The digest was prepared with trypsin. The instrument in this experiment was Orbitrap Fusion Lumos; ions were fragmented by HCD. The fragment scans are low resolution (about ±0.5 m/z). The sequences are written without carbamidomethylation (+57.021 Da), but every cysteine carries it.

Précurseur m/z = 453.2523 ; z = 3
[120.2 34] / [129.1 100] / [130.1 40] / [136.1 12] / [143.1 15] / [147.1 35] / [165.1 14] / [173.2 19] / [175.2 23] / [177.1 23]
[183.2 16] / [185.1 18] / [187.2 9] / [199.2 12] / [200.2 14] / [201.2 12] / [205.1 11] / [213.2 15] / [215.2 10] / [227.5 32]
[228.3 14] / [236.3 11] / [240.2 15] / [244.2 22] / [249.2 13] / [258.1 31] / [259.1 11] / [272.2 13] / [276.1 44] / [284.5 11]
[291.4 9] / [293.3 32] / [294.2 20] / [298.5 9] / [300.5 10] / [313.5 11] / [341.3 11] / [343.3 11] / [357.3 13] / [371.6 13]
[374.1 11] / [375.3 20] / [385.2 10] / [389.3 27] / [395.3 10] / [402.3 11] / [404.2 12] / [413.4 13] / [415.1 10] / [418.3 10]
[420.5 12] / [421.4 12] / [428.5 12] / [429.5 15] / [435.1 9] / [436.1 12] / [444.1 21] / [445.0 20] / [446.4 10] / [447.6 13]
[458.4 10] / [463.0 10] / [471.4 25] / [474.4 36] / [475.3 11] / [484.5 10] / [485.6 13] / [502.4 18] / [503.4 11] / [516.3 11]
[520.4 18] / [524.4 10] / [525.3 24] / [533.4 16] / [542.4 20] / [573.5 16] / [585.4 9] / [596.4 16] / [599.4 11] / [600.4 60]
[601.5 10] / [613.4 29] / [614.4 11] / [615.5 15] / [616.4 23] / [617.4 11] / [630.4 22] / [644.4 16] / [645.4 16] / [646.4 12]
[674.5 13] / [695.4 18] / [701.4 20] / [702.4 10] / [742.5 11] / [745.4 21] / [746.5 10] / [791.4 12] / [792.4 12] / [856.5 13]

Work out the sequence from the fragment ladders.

The precursor ion (m/z 453.2523, charge 3+) has a neutral mass of 1356.735 Da.

From a start of water plus a proton (19.018), the y ions read from the C-terminal end:
y1 147.1: +128.1 = K/Q
y2 276.1: +129.0 = E
y3 389.3: +113.2 = L/I
y4 502.4: +113.1 = L/I
y5 616.4: +114.0 = N
y6 745.4: +129.0 = E
Mass difference, last y ion to MH+: 612.3 = a gap (residues unknown)

b series read N-terminus first; origin at a proton (1.007):
b 471.4: +470.4 = a gap (residues unknown)
b 542.4: +71.0 = A
b 613.4: +71.0 = A
b 742.5: +129.1 = E
b 856.5: +114.0 = N

The steps fix <gap 470.4>AAENLLE(K/Q), where a mass stands for residues that they leave open. Mass does not tell L from I, so L stands for either.

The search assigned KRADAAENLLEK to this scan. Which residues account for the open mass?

The gap of 470.4 is KRAD, calculated 470.260.
Its calculated mass is 1356.736 Da, and the precursor gives 1356.735.

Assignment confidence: 0.99
Explained peaks: 129.1 is y1-H2O, 276.1 is y2, 147.1 is y1, 613.4 is b6, 389.3 is y3, 471.4 is b4, 525.3 is b5-NH3, 616.4 is y5, 745.4 is y6, 542.4 is b5, 502.4 is y4, 615.5 is y11^2, 856.5 is b8, 742.5 is b7, 614.4 is b6+i, 599.4 is y5-NH3, 617.4 is y5+i, 524.4 is b5-H2O, 746.5 is y6+i